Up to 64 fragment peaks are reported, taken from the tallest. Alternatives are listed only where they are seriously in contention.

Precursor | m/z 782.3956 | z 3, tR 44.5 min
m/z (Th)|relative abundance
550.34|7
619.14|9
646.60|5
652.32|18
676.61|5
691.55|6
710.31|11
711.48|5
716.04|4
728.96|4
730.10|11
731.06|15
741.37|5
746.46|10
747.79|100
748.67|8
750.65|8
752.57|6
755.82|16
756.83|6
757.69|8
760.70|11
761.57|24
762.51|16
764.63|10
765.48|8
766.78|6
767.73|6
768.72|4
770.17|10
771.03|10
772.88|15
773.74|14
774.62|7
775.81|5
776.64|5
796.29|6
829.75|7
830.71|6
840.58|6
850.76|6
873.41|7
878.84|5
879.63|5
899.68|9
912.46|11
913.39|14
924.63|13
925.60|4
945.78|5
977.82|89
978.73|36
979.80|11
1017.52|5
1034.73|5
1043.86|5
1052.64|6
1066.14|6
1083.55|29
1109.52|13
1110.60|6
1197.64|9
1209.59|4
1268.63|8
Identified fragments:
747.79  y14++
761.57  y7
1109.52  b10
924.63  y8
619.14  y11++
1052.64  y9
1110.60  b10 iso1
646.60  y6
925.60  y8 iso1
Top hit: FGDRVEFSGNPSKYDVSVTLK
Probability: 0.90
Alternatives: none
Modifications: none
Monoisotopic mass: 2344.1699 Da
Precursor error: -2.1 ppm
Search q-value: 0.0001
Protein: Sodium channel regulatory subunit beta-2 (Scn2b, Q56A07)
Protein positions: 95-115
Taxon: Mus musculus
Neutral mass: 2344.165 Da
Order taken from the database: F1-F7, S8-N10, P11-S12, V16-K21

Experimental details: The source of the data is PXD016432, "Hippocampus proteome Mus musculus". Origin (species): Mus musculus. Protein digestion was performed with trypsin. The instrument was Orbitrap Fusion ETD, and the fragmentation method was CID. Fragment tolerance: 0.5 m/z.